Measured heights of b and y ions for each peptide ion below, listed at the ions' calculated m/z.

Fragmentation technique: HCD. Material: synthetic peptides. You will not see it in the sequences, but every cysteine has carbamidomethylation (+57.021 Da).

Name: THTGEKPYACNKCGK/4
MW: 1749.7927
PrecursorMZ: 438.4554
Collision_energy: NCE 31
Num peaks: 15
147.113 17 y1
204.134 16 y2
239.114 96 b2
340.162 10 b3
364.165 26 y3
366.500 40 y9^3
397.183 15 b4
409.199 11 y10^3
419.189 24 y7^2
500.721 40 y8^2
504.903 29 y13^3
526.226 21 b5
549.247 100 y9^2
766.333 15 y6
837.371 28 y7

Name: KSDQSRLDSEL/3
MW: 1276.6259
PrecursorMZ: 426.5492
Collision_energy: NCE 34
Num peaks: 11
132.102 100 y1
216.134 5 b2
331.161 8 b3
351.680 6 b6^2
408.222 5 b7^2
465.736 49 b8^2
509.252 30 b9^2
573.773 24 b10^2
702.353 1 b6
930.464 1 b8
1017.496 1 b9

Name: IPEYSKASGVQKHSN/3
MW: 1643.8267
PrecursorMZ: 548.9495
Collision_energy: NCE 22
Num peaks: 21
133.061 3 y1
211.144 12 b2
220.093 6 y2
340.187 3 b3
357.152 4 y3
395.211 2 b7^2
428.717 1 y8^2
464.236 2 y9^2
467.237 3 b9^2
485.247 3 y4
516.772 3 b10^2
571.799 6 y11^2
580.801 2 b11^2
613.305 5 y5
644.848 6 b12^2
653.331 17 y12^2
713.378 4 b13^2
717.852 60 y13^2
756.894 4 b14^2
766.379 100 y14^2
856.427 3 y8

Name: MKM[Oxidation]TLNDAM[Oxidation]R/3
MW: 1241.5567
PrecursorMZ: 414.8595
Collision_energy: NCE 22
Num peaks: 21
175.119 11 y1
197.099 7 y3^2
254.613 10 y4^2
254.617 10 b4^2
260.143 3 b2
311.159 19 b5^2
311.634 19 y5^2
322.154 25 y2
368.176 14 y6^2
368.180 14 b6^2
393.191 48 y3
425.694 22 b7^2
461.212 2 b8^2
492.218 6 y8^2
508.218 96 y4
508.226 96 b4
556.265 70 y9^2
621.310 15 b5
622.261 100 y5
735.345 3 y6
735.353 3 b6

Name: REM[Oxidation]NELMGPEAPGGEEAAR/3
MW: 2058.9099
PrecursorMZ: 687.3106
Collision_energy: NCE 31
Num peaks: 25
175.119 7 y1
317.193 2 y3
338.640 5 b5^2
393.691 35 y8^2
429.209 6 y9^2
433.186 2 b3
446.236 5 y4
489.213 4 b8^2
542.257 6 y11^2
547.229 2 b4
570.768 2 y12^2
632.300 5 y6
676.272 13 b5
689.321 18 y7
786.374 100 y8
789.356 22 b6
857.411 16 y9
920.396 31 b7
977.418 25 b8
986.454 5 y10
1083.506 7 y11
1140.528 9 y12
1203.513 5 b10
1271.568 2 y13
1274.550 6 b11

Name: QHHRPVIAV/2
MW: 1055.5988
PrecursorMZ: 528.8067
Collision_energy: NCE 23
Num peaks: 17
118.086 4 y1
189.123 14 y2
266.125 43 b2
302.207 8 y3
378.207 9 b6^2
396.248 5 y7^2
403.184 9 b3
434.749 33 b7^2
464.777 23 y8^2
470.267 54 b8^2
498.329 22 y5
559.285 13 b4
654.430 27 y6
755.406 4 b6
791.489 100 y7
868.490 9 b7
939.527 4 b8

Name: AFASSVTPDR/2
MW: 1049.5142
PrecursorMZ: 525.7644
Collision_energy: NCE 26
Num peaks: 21
175.119 5 y1
219.113 75 b2
290.146 30 y2
290.150 30 b3
294.161 1 y5^2
337.677 1 y6^2
377.182 9 b4
381.193 2 y7^2
387.199 26 y3
416.712 2 y8^2
464.214 2 b5
488.246 49 y4
490.246 4 y9^2
563.282 2 b6
587.315 30 y5
664.330 2 b7
674.347 45 y6
761.379 79 y7
761.383 79 b8
832.416 100 y8
979.484 1 y9

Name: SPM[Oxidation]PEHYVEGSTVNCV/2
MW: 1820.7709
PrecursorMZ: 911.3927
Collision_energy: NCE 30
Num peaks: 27
185.092 3 b2
278.117 100 y2
332.127 4 b3
392.160 72 y3
429.180 2 b4
491.228 6 y4
543.732 6 b9^2
558.223 4 b5
572.242 14 b10^2
592.276 7 y5
615.758 10 b11^2
666.282 10 b12^2
695.282 13 b6
715.816 3 b13^2
736.329 6 y7
772.838 11 b14^2
852.853 15 b15^2
858.345 25 b7
865.372 4 y8
957.413 41 b8
1086.456 34 b9
1143.478 16 b10
1230.510 17 b11
1331.557 19 b12
1430.626 26 b13
1490.658 7 y13
1544.669 17 b14

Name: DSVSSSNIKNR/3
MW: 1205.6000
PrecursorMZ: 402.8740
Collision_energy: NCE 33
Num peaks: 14
175.119 25 y1
203.066 29 b2
289.162 25 y2
322.696 13 y5^2
366.212 35 y6^2
409.728 41 y7^2
417.257 70 y3
453.244 100 y8^2
502.778 10 y9^2
530.341 44 y4
644.384 38 y5
731.416 55 y6
818.448 31 y7
905.480 29 y8

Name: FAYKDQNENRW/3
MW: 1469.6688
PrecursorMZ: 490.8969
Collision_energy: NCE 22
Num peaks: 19
205.097 4 y1
219.113 17 b2
359.667 1 y5^2
377.182 1 b6^2
382.176 1 b3
423.696 1 y6^2
434.203 1 b7^2
475.241 7 y3
498.725 1 b8^2
545.257 7 y8^2
604.284 4 y4
625.298 2 b5
626.789 100 y9^2
633.797 3 b10^2
662.307 51 y10^2
718.327 3 y5
753.357 2 b6
846.385 1 y6
961.412 2 y7